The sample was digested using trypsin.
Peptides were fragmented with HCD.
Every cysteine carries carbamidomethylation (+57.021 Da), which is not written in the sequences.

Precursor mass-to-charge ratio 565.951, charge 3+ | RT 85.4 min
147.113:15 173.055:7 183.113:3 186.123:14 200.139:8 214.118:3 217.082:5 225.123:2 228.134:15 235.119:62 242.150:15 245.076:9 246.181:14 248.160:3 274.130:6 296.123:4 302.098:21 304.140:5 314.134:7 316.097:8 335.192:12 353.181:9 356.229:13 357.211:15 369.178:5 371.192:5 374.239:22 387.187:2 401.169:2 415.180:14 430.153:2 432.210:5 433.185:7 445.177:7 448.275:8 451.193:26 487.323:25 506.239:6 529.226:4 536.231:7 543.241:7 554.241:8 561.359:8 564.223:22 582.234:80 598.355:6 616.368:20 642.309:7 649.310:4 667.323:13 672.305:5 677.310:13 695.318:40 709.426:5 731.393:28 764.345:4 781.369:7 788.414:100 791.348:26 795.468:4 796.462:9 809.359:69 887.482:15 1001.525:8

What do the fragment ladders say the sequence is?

Precursor (3+) at m/z 565.951: neutral mass 1694.831 Da.

From the C-terminus, the y series, with water plus one proton (19.018) as its origin:
y1 147.113: +128.095 = K
y2 246.181: +99.068 = V
y3 374.239: +128.058 = Q
y4 487.323: +113.084 = L/I
y5 616.368: +129.045 = E
y6 731.393: +115.025 = D
y7 788.414: +57.021 = G
y8 887.482: +99.068 = V
y9 1001.525: +114.043 = N
Mass difference, last y ion to MH+: 694.31 = a gap, left open

The b series is read from the N-terminus and starts from a proton (1.007):
b2 235.119: +234.112 = maybe A + Y, or F + S, or H + P; order not shown
b4 451.193: +216.074 = maybe D + T, or E + S; order not shown
b5 582.234: +131.041 = M
b6 695.318: +113.084 = L/I
b7 809.359: +114.041 = N

From these steps alone: <gap 234.112><gap 216.074>MLNVGDELQVK. L = Leu or Ile.

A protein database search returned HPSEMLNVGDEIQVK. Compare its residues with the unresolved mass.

234.112: HP, 234.112 by calculation
216.074: SE, 216.075 by calculation
Peptide mass: 1694.830 Da (calculated).

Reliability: very high
Fragment matches:
147.113: y1
173.055: GD internal
186.123: NV-CO internal
200.139: LN-CO internal
214.118: NV internal
217.082: SE internal
228.134: LN internal
235.119: b2
242.150: IQ internal
245.076: DE internal
246.181: y2
296.123: PSE-H2O internal
302.098: GDE internal
304.140: b3-H2O
314.134: PSE internal
353.181: EIQ-H2O internal
356.229: y3-H2O
357.211: y3-NH3
371.192: EIQ internal
374.239: y3
401.169: VGDE internal
415.180: GDEI internal
433.185: b4-H2O
445.177: PSEM internal
451.193: b4
487.323: y4
554.241: a5
564.223: b5-H2O
582.234: b5
598.355: y5-H2O
616.368: y5
667.323: a6
672.305: PSEMLN internal
677.310: b6-H2O
695.318: b6
731.393: y6
781.369: a7
788.414: y7
791.348: b7-H2O
809.359: b7
887.482: y8
1001.525: y9